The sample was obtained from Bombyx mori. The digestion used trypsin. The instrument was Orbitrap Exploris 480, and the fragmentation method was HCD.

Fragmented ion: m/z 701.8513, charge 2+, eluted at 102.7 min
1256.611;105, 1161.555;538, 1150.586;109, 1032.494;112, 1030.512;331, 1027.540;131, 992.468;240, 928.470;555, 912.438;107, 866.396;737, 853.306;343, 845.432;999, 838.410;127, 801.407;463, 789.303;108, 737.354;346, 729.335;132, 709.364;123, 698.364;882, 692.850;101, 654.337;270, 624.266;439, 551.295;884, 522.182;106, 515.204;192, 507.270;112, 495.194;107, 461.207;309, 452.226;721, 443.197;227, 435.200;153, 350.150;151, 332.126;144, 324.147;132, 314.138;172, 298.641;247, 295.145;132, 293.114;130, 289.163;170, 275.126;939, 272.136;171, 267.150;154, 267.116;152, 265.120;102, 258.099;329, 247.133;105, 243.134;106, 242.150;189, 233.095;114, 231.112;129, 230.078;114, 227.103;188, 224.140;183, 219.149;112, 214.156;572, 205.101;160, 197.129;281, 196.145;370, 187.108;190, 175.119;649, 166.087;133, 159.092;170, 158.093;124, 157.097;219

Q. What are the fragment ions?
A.
ion	m/z
y1 +R	175.12
y4 +NFA	507.27
y5 +F	654.34
y6 +F	801.41
y8 +TQ	1030.51
y9 +M	1161.56
b2 +QI	242.15
y1-NH3	158.09
y7-NH3	912.44
b2-H2O	224.14
b8-H2O	992.47
a2	214.16
parent-H2O 2+	692.85

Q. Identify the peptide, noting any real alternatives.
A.
  QIMTQFFNFAR - very strong, 99%

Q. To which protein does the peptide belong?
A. Vitellogenin (VG, Q27309), residues 548 to 558; the same sequence is also encoded elsewhere (other genes: 1).